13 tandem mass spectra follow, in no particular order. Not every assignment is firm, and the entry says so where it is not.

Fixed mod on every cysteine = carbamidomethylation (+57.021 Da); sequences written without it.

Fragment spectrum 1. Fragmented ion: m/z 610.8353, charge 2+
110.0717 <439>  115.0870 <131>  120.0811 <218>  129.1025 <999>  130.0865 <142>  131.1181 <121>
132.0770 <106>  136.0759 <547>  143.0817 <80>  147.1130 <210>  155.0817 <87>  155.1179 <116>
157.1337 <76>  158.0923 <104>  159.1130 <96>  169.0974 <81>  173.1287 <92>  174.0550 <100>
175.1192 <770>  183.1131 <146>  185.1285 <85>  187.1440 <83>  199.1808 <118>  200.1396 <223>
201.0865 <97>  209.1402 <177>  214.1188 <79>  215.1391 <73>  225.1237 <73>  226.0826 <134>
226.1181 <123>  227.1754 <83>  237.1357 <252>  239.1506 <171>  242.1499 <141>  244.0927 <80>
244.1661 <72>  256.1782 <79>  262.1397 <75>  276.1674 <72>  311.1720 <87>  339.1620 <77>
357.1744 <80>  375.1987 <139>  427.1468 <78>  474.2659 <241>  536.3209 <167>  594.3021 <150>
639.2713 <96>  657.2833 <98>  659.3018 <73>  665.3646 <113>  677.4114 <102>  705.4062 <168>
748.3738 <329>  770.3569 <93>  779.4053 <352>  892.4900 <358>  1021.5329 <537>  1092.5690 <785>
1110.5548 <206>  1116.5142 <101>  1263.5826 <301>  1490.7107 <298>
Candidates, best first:
#1 KAELNEFLTR (0.99)
Explained peaks: 175.1192 -> y1+ | 276.1674 -> y2+ | 536.3209 -> y4+ | 665.3646 -> y5+ | 779.4053 -> y6+ | 892.4900 -> y7+ | 1021.5329 -> y8+ | 1092.5690 -> y9+ | 200.1396 -> b2+ | 158.0923 -> y1-NH3+ | 183.1131 -> b2-NH3+ | 311.1720 -> b3-H2O+ | 357.1744 -> ELN internal | 120.0811 -> F immonium

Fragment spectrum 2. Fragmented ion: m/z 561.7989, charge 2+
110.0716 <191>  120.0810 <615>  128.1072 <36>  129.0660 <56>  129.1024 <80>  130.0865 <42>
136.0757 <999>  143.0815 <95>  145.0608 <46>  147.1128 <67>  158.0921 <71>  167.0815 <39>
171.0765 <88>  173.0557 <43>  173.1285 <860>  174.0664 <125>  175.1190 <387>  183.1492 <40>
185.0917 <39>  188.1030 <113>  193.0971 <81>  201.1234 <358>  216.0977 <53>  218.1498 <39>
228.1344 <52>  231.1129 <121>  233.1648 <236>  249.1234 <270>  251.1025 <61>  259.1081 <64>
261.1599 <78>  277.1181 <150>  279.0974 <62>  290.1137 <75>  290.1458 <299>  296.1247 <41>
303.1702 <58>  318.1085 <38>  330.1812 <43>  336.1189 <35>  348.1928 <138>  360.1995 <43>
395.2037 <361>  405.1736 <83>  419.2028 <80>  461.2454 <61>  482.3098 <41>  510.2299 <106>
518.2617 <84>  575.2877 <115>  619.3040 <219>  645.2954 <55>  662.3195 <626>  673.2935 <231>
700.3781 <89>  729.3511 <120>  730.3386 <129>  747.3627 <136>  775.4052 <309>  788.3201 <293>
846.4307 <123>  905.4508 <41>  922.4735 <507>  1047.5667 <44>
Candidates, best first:
#1 SIFLSNTGQR (0.99)
Explained peaks: 175.1190 -> y1+ | 360.1995 -> y3+ | 461.2454 -> y4+ | 575.2877 -> y5+ | 662.3195 -> y6+ | 775.4052 -> y7+ | 922.4735 -> y8+ | 201.1234 -> b2+ | 348.1928 -> b3+ | 158.0921 -> y1-NH3+ | 645.2954 -> y6-NH3+ | 905.4508 -> y8-NH3+ | 330.1812 -> b3-H2O+ | 173.1285 -> a2+ | 188.1030 -> NT-CO internal | 216.0977 -> NT internal | 233.1648 -> IF-CO internal | 261.1599 -> IF internal | 120.0810 -> F immonium

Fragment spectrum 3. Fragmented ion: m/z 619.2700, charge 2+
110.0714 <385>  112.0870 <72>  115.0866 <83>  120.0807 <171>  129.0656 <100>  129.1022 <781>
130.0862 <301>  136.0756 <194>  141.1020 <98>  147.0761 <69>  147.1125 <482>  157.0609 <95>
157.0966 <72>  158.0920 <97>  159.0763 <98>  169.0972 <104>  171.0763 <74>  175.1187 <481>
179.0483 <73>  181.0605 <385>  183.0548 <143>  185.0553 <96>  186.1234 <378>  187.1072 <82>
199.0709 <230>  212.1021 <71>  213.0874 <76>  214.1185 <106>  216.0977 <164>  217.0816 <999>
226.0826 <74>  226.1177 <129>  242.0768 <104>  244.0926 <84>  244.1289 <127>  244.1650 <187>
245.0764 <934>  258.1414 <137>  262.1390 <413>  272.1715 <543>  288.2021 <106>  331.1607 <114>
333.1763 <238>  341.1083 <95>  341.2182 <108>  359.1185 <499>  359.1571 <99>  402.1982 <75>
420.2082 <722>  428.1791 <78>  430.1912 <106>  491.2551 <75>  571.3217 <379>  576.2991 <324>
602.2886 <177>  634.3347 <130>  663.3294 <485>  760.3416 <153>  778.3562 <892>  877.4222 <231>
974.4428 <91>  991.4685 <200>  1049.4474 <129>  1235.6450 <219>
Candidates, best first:
#1 DENVDSGVSADK isolated at M+2 (0.90)
Explained peaks: 147.1125 -> y1+ | 262.1390 -> y2+ | 333.1763 -> y3+ | 420.2082 -> y4+ | 576.2991 -> y6+ | 663.3294 -> y7+ | 778.3562 -> y8+ | 877.4222 -> y9+ | 991.4685 -> y10+ | 245.0764 -> b2+ | 359.1185 -> b3+ | 129.1022 -> y1-H2O+ | 130.0862 -> y1-NH3+ | 244.1289 -> y2-H2O+ | 402.1982 -> y4-H2O+ | 760.3416 -> y8-H2O+ | 974.4428 -> y10-NH3+ | 341.1083 -> b3-H2O+ | 217.0816 -> a2+ | 157.0966 -> GV internal | 159.0763 -> SA internal | 169.0972 -> VS-H2O internal | 186.1234 -> NV-CO internal | 187.1072 -> VS internal | 214.1185 -> NV internal | 216.0977 -> EN-CO internal | 226.0826 -> EN-H2O internal | 244.0926 -> EN internal | 331.1607 -> SGVS internal | 359.1571 -> VDSG internal

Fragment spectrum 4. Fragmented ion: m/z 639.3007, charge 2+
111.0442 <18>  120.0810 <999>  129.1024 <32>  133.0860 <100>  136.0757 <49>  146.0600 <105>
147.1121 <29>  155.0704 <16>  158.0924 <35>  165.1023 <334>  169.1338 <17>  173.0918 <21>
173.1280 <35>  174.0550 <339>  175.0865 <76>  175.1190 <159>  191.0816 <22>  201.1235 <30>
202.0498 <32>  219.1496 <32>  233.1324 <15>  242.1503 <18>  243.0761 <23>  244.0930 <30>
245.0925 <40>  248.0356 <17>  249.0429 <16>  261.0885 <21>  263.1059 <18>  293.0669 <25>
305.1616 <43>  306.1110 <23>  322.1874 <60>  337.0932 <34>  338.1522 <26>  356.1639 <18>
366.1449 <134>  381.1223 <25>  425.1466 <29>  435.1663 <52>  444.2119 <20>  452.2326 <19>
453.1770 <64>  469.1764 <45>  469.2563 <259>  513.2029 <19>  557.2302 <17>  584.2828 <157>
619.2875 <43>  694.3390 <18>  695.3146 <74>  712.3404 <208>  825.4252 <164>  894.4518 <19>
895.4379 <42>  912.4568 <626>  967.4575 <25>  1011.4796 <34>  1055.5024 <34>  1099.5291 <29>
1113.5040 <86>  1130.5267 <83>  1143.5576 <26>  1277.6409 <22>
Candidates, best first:
#1 FW[Dioxidation]SLQDFFR (0.90)
Explained peaks: 175.1190 -> y1+ | 322.1874 -> y2+ | 469.2563 -> y3+ | 584.2828 -> y4+ | 712.3404 -> y5+ | 825.4252 -> y6+ | 912.4568 -> y7+ | 1130.5267 -> y8+ | 366.1449 -> b2+ | 453.1770 -> b3+ | 158.0924 -> y1-NH3+ | 305.1616 -> y2-NH3+ | 452.2326 -> y3-NH3+ | 695.3146 -> y5-NH3+ | 894.4518 -> y7-H2O+ | 895.4379 -> y7-NH3+ | 1113.5040 -> y8-NH3+ | 435.1663 -> b3-H2O+ | 338.1522 -> a2+ | 173.1280 -> SL-CO internal | 201.1235 -> SL internal | 242.1503 -> LQ internal | 244.0930 -> QD internal | 306.1110 -> W[Dioxidation]S internal | 444.2119 -> SLQD internal | 120.0810 -> F immonium

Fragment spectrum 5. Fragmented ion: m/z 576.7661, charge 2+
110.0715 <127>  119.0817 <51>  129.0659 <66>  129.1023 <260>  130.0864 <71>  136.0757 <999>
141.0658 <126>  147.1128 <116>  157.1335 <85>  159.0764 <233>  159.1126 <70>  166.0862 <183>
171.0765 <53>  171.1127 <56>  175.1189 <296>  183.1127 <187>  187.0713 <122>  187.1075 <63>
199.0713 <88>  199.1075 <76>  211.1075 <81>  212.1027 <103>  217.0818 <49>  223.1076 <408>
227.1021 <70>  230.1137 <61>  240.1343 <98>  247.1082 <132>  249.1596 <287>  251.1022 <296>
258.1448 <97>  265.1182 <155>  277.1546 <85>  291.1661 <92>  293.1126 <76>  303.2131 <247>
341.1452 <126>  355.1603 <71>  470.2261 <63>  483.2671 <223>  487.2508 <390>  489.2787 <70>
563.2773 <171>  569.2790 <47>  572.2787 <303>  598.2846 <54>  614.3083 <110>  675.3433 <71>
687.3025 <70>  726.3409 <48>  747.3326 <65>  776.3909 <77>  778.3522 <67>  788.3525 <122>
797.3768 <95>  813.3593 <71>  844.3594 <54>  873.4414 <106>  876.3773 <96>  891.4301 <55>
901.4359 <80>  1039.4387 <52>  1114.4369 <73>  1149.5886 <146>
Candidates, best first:
#1 IYEMEPNEK (0.99)
Explained peaks: 147.1128 -> y1+ | 487.2508 -> y4+ | 747.3326 -> y6+ | 876.3773 -> y7+ | 1039.4387 -> y8+ | 277.1546 -> b2+ | 129.1023 -> y1-H2O+ | 130.0864 -> y1-NH3+ | 258.1448 -> y2-H2O+ | 470.2261 -> y4-NH3+ | 598.2846 -> y5-H2O+ | 249.1596 -> a2+ | 341.1452 -> EPN internal | 136.0757 -> Y immonium

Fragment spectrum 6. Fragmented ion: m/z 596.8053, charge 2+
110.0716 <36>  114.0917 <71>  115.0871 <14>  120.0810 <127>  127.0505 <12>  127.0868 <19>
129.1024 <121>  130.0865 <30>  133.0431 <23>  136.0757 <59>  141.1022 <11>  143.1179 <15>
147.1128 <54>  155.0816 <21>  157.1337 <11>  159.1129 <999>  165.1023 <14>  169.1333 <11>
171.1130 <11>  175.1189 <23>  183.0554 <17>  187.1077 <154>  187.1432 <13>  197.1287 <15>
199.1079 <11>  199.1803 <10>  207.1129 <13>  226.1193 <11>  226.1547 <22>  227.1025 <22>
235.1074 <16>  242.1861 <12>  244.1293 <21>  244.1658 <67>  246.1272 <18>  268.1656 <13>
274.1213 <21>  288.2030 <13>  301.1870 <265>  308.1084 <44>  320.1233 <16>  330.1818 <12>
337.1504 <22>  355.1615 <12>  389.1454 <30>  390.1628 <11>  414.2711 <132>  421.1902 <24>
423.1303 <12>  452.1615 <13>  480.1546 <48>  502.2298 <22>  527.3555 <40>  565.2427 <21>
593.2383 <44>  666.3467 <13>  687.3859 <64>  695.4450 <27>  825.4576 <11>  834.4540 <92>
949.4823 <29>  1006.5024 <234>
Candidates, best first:
#1 SVGDFCIIGPK (0.99)
Explained peaks: 147.1128 -> y1+ | 244.1658 -> y2+ | 301.1870 -> y3+ | 414.2711 -> y4+ | 527.3555 -> y5+ | 687.3859 -> y6+ | 834.4540 -> y7+ | 949.4823 -> y8+ | 1006.5024 -> y9+ | 187.1077 -> b2+ | 244.1293 -> b3+ | 129.1024 -> y1-H2O+ | 130.0865 -> y1-NH3+ | 226.1547 -> y2-H2O+ | 226.1193 -> b3-H2O+ | 159.1129 -> a2+ | 127.0868 -> GP-CO internal | 143.1179 -> IG-CO internal | 155.0816 -> GP internal | 171.1130 -> IG internal | 246.1272 -> CI-CO internal | 268.1656 -> IGP internal | 274.1213 -> CI internal | 308.1084 -> FC internal | 320.1233 -> GDF internal | 421.1902 -> FCI internal | 423.1303 -> DFC internal | 480.1546 -> GDFC internal | 120.0810 -> F immonium | 133.0431 -> C(cam) immonium

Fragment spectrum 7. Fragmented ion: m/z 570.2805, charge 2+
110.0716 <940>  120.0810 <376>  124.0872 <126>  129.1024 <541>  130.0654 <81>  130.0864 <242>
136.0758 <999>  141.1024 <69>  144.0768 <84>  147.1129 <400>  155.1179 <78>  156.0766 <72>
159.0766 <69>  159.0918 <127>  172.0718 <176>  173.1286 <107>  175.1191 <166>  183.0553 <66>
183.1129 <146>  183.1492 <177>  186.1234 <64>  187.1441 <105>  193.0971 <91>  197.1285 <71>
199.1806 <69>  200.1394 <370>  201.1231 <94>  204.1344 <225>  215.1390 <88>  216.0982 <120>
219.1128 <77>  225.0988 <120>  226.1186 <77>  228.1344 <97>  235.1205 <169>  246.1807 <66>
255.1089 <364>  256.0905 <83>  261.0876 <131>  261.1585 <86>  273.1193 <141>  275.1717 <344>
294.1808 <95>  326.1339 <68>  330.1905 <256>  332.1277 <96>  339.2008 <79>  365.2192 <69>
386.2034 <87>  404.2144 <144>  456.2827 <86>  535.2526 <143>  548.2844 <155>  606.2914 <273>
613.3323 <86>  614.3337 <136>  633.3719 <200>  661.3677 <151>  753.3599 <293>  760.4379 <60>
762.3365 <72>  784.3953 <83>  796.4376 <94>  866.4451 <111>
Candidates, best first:
#1 NGTLFAMEAGK isolated at M+1 (0.90)
Explained peaks: 147.1129 -> y1+ | 204.1344 -> y2+ | 275.1717 -> y3+ | 404.2144 -> y4+ | 535.2526 -> y5+ | 606.2914 -> y6+ | 753.3599 -> y7+ | 866.4451 -> y8+ | 172.0718 -> b2+ | 273.1193 -> b3+ | 386.2034 -> b4+ | 129.1024 -> y1-H2O+ | 130.0864 -> y1-NH3+ | 186.1234 -> y2-H2O+ | 255.1089 -> b3-H2O+ | 256.0905 -> b3-NH3+ | 144.0768 -> a2+ | 332.1277 -> AME internal | 120.0810 -> F immonium

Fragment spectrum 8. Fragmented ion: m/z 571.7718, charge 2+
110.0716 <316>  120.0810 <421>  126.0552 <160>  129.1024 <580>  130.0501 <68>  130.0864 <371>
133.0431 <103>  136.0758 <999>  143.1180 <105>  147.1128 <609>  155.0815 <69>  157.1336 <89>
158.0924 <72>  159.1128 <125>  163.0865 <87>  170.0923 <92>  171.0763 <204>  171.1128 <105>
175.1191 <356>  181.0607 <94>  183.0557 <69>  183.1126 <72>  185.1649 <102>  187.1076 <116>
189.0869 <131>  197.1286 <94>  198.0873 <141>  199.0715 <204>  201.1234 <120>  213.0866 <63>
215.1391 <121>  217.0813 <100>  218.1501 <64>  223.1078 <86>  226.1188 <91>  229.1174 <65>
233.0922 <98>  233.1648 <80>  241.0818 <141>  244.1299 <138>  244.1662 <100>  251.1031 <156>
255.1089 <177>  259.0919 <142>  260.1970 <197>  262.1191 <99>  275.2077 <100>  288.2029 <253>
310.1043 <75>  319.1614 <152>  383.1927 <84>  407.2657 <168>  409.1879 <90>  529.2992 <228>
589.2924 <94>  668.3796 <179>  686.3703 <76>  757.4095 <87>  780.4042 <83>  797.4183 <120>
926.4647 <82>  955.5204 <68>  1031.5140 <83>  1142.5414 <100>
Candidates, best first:
#1 ESEEAW[Trp->Kynurenin]FIK (0.90)
Explained peaks: 147.1128 -> y1+ | 260.1970 -> y2+ | 407.2657 -> y3+ | 668.3796 -> y5+ | 797.4183 -> y6+ | 926.4647 -> y7+ | 217.0813 -> b2+ | 129.1024 -> y1-H2O+ | 130.0864 -> y1-NH3+ | 199.0715 -> b2-H2O+ | 189.0869 -> a2+ | 1142.5414 -> precursor+ | 409.1879 -> AW[Trp->Kynurenin]F internal | 120.0810 -> F immonium

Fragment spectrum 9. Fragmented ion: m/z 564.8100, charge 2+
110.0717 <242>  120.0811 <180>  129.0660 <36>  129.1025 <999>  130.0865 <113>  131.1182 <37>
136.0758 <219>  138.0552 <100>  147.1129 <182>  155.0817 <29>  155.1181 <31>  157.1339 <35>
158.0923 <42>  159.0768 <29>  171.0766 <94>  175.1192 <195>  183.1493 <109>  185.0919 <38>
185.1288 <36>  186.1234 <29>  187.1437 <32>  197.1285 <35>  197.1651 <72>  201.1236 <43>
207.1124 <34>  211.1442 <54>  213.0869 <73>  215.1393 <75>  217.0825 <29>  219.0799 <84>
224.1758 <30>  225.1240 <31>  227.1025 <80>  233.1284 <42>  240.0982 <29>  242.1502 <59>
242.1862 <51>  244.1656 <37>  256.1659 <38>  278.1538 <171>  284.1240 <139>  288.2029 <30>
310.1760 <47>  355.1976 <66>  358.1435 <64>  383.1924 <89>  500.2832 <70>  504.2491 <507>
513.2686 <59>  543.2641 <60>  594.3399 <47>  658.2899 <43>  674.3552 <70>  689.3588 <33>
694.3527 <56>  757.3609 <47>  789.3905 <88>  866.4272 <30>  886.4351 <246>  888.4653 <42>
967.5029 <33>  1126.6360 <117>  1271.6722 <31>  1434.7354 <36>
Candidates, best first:
#1 KIPDAVPEMK isolated at M+1 (0.99)
Explained peaks: 147.1129 -> y1+ | 278.1538 -> y2+ | 504.2491 -> y4+ | 674.3552 -> y6+ | 886.4351 -> y8+ | 242.1862 -> b2+ | 129.1025 -> y1-H2O+ | 130.0865 -> y1-NH3+ | 224.1758 -> b2-H2O+ | 284.1240 -> PDA internal | 358.1435 -> PEM internal | 383.1924 -> PDAV internal

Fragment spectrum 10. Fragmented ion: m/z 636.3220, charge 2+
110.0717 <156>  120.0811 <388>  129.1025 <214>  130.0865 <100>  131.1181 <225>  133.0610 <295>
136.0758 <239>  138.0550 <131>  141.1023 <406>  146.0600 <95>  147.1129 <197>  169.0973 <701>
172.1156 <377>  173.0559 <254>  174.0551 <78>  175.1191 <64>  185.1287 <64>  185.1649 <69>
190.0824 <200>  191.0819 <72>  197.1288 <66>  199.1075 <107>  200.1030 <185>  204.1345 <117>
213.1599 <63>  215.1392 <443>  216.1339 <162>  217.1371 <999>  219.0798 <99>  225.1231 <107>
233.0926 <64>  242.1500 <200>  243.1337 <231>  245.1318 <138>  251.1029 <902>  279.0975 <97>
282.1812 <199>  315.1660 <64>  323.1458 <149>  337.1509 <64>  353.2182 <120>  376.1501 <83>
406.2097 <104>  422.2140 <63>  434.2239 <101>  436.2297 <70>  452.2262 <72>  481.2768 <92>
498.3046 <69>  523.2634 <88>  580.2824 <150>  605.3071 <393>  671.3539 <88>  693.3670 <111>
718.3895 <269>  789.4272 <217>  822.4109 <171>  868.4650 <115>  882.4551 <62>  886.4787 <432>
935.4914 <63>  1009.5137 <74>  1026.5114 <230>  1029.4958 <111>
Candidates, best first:
#1 LESAVGHQIFGN (0.70)
Explained peaks: 133.0610 -> y1+ | 190.0824 -> y2+ | 337.1509 -> y3+ | 436.2297 -> y8++ | 243.1337 -> b2+ | 822.4109 -> b8+ | 935.4914 -> b9+ | 173.0559 -> y2-NH3+ | 225.1231 -> b2-H2O+ | 215.1392 -> a2+ | 315.1660 -> SAVG internal | 323.1458 -> GHQ internal | 422.2140 -> VGHQ internal | 110.0717 -> H immonium | 120.0811 -> F immonium

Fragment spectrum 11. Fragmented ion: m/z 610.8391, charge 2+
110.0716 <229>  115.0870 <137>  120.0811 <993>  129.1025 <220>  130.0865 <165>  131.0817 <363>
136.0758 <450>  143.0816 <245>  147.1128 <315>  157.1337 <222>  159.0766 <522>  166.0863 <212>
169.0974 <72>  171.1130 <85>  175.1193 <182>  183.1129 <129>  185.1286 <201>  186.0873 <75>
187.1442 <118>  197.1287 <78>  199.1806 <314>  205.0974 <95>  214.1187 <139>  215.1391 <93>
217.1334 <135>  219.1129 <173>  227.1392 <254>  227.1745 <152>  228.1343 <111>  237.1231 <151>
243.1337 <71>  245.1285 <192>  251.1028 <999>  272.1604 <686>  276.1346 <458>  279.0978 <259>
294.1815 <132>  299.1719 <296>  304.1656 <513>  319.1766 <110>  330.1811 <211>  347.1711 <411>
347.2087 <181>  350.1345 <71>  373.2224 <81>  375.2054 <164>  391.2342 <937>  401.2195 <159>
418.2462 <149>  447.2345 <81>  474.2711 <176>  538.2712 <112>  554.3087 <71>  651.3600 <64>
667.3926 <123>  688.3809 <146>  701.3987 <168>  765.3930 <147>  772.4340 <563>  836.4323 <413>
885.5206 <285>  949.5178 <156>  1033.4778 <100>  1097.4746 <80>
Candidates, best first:
#1 SALLANLM[Oxidation]PFK (0.99)
Explained peaks: 147.1128 -> y1+ | 294.1815 -> y2+ | 391.2342 -> y3+ | 538.2712 -> y4+ | 651.3600 -> y5+ | 765.3930 -> y6+ | 836.4323 -> y7+ | 949.5178 -> y8+ | 159.0766 -> b2+ | 272.1604 -> b3+ | 129.1025 -> y1-H2O+ | 130.0865 -> y1-NH3+ | 373.2224 -> y3-H2O+ | 474.2711 -> y4-CH4SO+ | 701.3987 -> y6-CH4SO+ | 772.4340 -> y7-CH4SO+ | 885.5206 -> y8-CH4SO+ | 131.0817 -> a2+ | 299.1719 -> LAN internal | 120.0811 -> F immonium

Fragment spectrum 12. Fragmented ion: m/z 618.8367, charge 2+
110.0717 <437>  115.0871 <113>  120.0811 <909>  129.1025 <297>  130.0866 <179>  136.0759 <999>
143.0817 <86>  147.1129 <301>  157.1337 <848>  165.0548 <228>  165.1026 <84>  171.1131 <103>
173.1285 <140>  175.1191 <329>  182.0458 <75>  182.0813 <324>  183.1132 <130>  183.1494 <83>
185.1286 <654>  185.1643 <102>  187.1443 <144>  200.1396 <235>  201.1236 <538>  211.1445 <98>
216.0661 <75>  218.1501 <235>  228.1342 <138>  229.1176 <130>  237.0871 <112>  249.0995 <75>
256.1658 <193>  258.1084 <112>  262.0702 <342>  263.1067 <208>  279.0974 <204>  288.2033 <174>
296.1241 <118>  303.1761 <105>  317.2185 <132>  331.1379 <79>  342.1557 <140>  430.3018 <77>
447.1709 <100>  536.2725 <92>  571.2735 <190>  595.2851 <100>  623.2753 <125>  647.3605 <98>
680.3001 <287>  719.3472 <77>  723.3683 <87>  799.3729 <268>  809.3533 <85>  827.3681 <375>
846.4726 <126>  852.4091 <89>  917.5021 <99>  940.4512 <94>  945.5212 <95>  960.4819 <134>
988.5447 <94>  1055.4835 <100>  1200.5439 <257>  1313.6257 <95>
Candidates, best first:
#1 ALAADM[Oxidation]FALVAK (0.99)
Explained peaks: 147.1129 -> y1+ | 218.1501 -> y2+ | 317.2185 -> y3+ | 430.3018 -> y4+ | 185.1286 -> b2+ | 256.1658 -> b3+ | 129.1025 -> y1-H2O+ | 130.0866 -> y1-NH3+ | 200.1396 -> y2-H2O+ | 201.1236 -> y2-NH3+ | 846.4726 -> y8-CH4SO+ | 988.5447 -> y10-CH4SO+ | 157.1337 -> a2+ | 258.1084 -> AAD internal | 120.0811 -> F immonium

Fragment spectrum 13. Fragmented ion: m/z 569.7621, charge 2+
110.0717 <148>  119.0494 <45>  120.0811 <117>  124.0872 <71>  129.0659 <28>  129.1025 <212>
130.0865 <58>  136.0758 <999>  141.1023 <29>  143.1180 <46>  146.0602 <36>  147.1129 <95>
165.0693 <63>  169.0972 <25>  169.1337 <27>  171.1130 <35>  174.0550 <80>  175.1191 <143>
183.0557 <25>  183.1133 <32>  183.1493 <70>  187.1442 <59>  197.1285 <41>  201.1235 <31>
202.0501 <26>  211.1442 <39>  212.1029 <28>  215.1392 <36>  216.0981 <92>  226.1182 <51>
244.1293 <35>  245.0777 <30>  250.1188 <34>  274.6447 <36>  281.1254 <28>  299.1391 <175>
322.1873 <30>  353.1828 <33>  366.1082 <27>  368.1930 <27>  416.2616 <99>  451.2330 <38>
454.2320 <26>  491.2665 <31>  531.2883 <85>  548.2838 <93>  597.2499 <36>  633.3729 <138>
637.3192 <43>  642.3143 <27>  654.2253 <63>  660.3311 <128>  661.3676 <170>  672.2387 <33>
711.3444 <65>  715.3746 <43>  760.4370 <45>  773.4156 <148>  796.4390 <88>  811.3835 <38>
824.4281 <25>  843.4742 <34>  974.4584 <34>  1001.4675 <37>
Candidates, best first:
#1 M[Oxidation]W[Dioxidation]LEDQLR (0.40)
Explained peaks: 175.1191 -> y1+ | 416.2616 -> y3+ | 531.2883 -> y4+ | 660.3311 -> y5+ | 773.4156 -> y6+ | 366.1082 -> b2+ | 642.3143 -> y5-H2O+ | 974.4584 -> y7-NH3+

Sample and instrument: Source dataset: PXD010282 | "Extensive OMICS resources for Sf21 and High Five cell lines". Organisms in this study: Spodoptera frugiperda and Trichoplusia ni. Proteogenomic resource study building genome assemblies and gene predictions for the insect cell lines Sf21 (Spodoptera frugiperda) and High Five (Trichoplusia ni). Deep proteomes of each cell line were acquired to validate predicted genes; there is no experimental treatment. Proteolysis was carried out with trypsin. The software merged each recognised isotope cluster into one peak at charge 1.